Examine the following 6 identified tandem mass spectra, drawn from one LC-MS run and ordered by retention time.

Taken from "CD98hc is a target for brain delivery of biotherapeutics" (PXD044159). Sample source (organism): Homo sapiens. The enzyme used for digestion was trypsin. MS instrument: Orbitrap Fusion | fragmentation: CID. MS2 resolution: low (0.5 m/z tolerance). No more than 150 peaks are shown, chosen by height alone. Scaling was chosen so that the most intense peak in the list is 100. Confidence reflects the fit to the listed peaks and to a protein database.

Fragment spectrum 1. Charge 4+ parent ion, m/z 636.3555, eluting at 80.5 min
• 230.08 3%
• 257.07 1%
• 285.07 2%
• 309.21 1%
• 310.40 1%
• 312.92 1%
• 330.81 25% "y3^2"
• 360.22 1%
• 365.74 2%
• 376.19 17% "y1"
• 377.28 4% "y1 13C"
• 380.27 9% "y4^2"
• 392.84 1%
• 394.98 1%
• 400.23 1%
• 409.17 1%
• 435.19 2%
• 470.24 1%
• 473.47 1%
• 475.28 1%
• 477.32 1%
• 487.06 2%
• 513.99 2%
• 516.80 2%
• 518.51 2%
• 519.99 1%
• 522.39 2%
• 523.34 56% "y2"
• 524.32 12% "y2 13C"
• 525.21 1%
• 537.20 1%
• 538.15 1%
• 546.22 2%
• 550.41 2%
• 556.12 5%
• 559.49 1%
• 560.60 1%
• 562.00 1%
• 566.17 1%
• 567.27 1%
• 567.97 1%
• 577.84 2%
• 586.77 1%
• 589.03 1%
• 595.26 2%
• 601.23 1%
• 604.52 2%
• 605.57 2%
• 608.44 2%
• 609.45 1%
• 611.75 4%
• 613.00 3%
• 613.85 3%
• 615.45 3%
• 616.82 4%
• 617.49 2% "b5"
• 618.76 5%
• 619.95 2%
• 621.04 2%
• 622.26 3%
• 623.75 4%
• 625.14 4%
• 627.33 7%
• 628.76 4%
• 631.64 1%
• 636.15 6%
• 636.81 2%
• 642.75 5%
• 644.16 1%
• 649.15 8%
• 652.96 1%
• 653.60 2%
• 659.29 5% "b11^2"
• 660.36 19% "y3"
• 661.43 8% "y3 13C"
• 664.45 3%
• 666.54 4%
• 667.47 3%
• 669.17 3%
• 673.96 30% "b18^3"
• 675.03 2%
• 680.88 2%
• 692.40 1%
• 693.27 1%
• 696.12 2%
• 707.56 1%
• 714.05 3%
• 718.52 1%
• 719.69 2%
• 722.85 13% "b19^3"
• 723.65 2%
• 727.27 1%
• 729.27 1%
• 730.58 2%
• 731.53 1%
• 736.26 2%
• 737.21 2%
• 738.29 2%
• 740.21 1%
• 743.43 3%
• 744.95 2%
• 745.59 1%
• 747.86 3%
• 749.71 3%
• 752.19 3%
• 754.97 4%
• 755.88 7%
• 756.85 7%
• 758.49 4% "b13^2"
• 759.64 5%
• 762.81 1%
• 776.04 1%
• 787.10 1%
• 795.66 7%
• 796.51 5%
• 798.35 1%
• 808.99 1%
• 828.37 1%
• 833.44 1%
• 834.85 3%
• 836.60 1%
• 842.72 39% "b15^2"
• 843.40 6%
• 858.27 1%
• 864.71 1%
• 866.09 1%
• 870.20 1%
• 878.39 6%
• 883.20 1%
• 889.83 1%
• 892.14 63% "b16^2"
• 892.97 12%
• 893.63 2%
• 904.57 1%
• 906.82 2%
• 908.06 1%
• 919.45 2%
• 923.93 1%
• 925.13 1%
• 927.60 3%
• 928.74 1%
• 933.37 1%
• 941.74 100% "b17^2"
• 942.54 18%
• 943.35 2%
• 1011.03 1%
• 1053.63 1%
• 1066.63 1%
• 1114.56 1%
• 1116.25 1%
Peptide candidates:
1) (tmt)-ASSAALSC(cam)SPRPTPAVVHFK(tmt) via the M+1 peak 99%

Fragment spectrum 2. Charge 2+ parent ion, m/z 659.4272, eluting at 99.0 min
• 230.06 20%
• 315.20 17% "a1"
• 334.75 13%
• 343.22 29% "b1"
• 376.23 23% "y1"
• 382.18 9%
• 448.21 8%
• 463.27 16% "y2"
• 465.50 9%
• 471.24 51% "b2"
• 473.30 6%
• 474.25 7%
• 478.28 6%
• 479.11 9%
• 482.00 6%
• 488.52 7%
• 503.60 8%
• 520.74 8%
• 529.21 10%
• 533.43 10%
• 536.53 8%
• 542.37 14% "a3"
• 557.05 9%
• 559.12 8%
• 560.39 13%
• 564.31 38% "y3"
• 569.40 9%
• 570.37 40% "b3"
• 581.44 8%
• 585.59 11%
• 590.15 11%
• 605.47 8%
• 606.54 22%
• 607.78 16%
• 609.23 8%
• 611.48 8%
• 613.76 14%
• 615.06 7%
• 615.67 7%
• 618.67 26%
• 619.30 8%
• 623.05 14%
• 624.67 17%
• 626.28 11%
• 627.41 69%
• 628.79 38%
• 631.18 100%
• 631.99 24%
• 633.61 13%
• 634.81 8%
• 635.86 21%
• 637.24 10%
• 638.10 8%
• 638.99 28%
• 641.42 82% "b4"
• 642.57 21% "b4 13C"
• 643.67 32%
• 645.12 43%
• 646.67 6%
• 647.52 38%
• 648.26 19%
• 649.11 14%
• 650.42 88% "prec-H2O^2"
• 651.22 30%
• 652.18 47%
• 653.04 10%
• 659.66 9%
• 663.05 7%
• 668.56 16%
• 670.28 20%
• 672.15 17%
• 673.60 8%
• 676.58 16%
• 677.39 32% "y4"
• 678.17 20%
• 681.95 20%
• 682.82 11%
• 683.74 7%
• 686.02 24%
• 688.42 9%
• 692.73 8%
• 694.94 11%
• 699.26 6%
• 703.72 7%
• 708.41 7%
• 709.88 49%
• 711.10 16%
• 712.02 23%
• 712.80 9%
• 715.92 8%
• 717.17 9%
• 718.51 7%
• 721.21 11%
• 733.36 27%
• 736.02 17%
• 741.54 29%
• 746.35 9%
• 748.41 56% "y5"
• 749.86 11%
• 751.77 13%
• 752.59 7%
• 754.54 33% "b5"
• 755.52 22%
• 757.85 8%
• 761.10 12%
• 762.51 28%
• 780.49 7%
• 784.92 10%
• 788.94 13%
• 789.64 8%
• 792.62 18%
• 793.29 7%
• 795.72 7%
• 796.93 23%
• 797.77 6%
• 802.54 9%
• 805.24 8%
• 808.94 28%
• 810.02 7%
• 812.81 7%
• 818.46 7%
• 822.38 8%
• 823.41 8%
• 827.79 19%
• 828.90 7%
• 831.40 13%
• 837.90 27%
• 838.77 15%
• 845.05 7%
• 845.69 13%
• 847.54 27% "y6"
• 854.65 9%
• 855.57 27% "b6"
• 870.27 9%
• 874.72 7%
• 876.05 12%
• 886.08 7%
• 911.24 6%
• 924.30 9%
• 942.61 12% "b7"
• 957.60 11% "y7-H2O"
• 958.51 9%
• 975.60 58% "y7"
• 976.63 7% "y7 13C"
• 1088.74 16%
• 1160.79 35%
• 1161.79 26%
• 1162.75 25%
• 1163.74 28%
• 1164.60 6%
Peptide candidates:
1) (tmt)-LQVALTSK(tmt) 99%

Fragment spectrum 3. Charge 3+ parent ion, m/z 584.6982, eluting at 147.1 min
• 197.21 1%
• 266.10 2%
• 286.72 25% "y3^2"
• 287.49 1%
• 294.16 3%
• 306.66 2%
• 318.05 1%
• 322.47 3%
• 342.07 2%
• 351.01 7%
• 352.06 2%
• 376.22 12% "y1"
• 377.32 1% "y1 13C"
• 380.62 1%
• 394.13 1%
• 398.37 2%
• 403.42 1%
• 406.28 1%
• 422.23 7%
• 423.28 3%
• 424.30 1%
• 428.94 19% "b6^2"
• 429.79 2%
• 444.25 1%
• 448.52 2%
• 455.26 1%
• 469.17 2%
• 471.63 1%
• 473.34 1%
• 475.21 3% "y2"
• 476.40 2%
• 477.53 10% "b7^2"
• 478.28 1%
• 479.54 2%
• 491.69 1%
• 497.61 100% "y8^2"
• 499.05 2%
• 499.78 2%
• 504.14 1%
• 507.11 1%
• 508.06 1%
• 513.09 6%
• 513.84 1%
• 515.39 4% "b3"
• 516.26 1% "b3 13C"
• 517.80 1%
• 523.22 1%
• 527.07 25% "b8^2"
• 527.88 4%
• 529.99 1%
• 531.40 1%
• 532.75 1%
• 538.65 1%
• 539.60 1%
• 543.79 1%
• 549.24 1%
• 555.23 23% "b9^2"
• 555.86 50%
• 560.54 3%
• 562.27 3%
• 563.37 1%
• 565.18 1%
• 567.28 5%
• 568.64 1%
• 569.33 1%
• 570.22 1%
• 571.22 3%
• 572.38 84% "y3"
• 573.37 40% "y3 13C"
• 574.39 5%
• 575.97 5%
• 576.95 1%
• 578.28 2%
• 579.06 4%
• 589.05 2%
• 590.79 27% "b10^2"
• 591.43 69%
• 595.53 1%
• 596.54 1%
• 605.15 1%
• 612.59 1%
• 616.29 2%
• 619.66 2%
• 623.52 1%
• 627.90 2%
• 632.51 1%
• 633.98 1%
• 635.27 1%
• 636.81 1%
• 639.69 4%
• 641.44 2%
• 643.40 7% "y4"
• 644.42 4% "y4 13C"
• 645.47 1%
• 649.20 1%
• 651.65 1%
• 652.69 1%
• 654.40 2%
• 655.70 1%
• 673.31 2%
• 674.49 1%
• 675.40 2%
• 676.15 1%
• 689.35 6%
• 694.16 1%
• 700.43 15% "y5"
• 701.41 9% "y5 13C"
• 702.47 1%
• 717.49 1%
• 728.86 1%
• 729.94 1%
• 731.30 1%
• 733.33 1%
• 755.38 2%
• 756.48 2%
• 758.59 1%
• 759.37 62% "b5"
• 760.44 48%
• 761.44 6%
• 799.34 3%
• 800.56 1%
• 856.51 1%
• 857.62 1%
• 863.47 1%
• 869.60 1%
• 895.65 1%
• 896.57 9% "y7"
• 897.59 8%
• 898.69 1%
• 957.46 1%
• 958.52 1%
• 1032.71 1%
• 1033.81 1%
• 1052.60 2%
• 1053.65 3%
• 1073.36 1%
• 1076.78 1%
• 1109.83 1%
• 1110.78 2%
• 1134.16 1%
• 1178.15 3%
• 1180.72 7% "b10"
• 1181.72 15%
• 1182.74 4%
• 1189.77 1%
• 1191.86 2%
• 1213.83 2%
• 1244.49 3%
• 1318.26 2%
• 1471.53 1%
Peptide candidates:
1) (tmt)-LTAPFPPVGAPVK(tmt) 99%

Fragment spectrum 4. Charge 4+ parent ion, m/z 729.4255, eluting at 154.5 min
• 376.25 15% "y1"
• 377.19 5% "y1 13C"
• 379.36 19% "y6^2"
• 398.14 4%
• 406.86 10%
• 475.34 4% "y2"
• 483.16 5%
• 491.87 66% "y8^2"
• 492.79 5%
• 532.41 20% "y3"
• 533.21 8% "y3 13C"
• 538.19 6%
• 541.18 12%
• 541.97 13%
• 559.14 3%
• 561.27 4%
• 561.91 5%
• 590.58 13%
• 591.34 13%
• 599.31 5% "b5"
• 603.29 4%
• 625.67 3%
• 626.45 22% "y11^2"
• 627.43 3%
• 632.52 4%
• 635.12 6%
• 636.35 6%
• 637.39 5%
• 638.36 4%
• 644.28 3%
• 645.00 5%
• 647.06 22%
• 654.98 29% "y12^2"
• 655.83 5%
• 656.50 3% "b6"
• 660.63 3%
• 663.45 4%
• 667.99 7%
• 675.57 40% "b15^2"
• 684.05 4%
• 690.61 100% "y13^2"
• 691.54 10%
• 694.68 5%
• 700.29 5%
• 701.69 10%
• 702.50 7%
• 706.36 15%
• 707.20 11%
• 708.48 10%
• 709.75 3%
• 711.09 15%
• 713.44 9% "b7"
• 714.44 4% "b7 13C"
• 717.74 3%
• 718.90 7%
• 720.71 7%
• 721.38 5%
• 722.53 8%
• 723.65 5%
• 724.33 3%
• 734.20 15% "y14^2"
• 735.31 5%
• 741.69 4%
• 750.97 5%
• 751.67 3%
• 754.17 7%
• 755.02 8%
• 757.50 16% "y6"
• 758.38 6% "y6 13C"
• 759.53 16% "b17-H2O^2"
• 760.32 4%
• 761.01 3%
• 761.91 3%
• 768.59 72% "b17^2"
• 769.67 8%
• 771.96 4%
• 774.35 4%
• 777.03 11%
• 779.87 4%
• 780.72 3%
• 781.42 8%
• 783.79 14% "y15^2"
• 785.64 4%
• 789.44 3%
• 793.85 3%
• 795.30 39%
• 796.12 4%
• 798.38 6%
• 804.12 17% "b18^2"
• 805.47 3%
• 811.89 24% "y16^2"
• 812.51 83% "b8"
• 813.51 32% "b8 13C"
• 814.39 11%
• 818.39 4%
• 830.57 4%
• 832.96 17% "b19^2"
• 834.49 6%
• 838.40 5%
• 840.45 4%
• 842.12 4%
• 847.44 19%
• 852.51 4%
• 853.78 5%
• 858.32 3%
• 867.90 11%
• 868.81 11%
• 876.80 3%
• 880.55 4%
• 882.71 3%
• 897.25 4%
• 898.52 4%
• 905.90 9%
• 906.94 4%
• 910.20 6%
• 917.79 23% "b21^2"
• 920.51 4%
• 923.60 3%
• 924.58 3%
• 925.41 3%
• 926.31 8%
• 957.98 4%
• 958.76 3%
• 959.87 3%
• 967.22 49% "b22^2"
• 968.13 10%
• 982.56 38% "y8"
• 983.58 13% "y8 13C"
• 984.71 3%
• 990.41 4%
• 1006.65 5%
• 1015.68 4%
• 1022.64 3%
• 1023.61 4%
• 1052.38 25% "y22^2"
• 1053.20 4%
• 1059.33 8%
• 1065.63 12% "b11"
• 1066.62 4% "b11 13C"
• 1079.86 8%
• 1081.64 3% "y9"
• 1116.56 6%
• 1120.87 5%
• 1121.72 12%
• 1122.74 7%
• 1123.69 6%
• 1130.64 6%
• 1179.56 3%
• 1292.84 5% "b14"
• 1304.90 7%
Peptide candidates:
1) (tmt)-AGAGLGGVPGVGGLGVSAGAVVPQPGAGVK(tmt) 99%

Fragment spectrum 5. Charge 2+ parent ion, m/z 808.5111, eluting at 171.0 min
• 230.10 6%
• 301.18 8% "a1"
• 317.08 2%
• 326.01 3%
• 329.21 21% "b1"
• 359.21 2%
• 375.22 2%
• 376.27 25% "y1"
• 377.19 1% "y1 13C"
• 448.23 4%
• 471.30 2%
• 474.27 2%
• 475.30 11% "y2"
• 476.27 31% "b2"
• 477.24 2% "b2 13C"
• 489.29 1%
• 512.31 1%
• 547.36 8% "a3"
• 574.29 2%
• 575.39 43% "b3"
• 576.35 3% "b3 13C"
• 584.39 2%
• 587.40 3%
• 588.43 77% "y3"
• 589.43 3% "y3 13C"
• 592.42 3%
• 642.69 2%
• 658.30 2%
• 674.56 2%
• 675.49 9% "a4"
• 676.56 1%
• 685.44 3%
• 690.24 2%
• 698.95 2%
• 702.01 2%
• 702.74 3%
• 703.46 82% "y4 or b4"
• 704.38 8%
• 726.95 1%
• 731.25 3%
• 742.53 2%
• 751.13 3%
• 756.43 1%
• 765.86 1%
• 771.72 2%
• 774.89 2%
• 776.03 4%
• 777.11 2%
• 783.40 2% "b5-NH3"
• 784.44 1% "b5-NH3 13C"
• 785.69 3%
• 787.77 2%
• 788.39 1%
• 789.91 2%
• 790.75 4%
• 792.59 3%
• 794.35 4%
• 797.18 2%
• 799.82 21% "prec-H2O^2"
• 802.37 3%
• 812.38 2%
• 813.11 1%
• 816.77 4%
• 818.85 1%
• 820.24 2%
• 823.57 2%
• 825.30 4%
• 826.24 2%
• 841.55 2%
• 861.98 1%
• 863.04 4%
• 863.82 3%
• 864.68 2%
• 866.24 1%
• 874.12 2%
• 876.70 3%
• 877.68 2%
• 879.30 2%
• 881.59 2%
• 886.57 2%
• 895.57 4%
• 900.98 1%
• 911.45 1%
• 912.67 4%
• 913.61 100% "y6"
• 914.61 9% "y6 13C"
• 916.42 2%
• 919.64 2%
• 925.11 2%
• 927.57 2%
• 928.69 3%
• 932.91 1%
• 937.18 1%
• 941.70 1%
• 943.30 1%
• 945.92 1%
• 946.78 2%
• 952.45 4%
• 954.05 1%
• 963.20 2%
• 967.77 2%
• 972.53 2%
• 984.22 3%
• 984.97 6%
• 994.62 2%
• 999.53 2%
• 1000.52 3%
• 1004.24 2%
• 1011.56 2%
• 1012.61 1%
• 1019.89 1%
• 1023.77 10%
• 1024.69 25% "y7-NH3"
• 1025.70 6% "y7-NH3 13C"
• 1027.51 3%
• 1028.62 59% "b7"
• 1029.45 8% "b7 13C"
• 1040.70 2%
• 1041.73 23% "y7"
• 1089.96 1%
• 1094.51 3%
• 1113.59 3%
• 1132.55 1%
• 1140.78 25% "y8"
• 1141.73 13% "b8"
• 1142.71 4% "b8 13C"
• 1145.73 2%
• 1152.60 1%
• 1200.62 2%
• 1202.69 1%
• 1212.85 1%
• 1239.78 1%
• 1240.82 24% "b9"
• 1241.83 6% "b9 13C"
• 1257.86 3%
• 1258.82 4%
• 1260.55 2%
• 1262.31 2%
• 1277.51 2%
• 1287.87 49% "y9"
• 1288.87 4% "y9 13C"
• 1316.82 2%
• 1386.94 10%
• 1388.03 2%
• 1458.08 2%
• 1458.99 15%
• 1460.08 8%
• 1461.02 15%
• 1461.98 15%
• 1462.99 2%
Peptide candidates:
1) (tmt)-VFVQPLDLVK(tmt) 99%

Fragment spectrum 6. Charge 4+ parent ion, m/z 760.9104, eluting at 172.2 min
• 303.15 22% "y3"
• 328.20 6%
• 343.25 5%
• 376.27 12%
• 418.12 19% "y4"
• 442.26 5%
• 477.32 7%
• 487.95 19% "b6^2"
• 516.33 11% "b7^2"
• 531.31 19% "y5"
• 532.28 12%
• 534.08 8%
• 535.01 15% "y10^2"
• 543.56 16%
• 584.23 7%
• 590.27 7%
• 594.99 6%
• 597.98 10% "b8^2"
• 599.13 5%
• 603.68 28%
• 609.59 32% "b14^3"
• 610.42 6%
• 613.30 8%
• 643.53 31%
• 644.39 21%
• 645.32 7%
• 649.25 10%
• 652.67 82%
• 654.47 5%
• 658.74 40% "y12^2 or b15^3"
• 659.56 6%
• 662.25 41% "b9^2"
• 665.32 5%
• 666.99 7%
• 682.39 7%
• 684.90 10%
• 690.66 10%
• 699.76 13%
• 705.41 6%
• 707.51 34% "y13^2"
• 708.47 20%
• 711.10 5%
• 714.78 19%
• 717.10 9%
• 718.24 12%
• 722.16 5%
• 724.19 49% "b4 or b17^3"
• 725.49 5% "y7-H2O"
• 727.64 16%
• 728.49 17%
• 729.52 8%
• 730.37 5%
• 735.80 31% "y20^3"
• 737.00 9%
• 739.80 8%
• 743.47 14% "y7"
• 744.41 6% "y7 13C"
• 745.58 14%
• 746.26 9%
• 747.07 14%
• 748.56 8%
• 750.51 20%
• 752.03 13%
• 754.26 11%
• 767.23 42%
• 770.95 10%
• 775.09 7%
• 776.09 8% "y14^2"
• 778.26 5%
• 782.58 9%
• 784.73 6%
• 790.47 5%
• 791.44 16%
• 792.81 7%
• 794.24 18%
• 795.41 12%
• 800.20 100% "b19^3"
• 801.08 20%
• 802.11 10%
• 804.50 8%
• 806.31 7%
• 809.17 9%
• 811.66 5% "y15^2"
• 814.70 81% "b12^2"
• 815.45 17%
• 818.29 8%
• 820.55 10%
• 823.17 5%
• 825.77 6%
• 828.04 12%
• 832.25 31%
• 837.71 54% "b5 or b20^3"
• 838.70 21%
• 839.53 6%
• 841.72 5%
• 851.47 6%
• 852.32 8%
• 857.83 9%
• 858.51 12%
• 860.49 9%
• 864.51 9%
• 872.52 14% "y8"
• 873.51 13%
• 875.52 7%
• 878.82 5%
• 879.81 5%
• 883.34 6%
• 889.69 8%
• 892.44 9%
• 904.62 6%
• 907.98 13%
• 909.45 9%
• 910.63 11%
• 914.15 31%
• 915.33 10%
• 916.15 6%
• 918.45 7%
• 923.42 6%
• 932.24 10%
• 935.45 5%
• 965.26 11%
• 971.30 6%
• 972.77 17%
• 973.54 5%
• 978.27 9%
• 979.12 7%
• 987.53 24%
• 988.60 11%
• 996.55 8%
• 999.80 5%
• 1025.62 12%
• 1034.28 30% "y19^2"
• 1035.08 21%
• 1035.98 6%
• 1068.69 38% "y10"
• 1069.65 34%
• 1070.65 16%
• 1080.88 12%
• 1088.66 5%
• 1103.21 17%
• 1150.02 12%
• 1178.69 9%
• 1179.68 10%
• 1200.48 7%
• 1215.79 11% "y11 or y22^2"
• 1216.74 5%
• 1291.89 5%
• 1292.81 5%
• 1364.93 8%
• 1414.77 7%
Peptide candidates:
1) (tmt)-YAFLLHGYQPAHPTFPVEVLIN(deam)AGR 98%